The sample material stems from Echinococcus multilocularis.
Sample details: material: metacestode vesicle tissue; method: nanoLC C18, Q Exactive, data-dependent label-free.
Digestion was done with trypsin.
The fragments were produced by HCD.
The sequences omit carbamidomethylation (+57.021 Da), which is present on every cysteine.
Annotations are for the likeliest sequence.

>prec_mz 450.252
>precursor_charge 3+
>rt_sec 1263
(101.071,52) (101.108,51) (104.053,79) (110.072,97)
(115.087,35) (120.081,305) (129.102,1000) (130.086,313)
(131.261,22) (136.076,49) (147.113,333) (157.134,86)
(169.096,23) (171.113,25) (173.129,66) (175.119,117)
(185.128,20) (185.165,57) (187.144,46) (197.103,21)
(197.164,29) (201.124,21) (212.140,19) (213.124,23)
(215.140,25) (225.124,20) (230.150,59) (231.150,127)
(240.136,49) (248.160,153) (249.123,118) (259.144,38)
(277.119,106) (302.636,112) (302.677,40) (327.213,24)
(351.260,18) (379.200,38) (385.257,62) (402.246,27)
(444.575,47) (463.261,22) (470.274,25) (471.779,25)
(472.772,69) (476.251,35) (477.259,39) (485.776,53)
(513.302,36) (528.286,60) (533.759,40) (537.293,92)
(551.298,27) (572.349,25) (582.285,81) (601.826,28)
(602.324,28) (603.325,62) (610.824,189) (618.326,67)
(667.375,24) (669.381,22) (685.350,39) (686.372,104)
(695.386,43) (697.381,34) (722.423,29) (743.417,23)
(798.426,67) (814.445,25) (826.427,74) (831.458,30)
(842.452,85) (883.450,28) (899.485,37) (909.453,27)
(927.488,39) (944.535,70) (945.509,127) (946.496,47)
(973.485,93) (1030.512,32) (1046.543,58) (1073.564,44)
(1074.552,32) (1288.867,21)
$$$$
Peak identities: 101.108 a1 | 104.053 imm. M | 120.081 imm. F | 129.102 y1-H2O | 130.086 y1-NH3 | 147.113 y1 | 230.150 y2-H2O | 240.136 int. PAA | 248.160 y2 | 259.144 b2-NH3 | 327.213 int. LGR | 379.200 y3 | 444.575 precursor-NH3+++ | 472.772 y9++ | 477.259 b9-NH3++ | 485.776 b9++ | 528.286 y10-H2O++ | 537.293 y10++ | 551.298 b10++ | 601.826 b11++ | 602.324 b11++ M+1 | 610.824 y11++ | 618.326 y6 | 831.458 y8 | 944.535 y9 | 1073.564 y10
Suggested sequence: KFELGRPAAMTK, probability 0.99
Molecular formula: C60H101N17O16S; Calculated mass: 1347.7333 Da; Explained intensity: 53%; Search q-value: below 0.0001; Protein match: 40S ribosomal protein S8 (EmuJ_000331100, A0A068XZQ3); Location: 26-37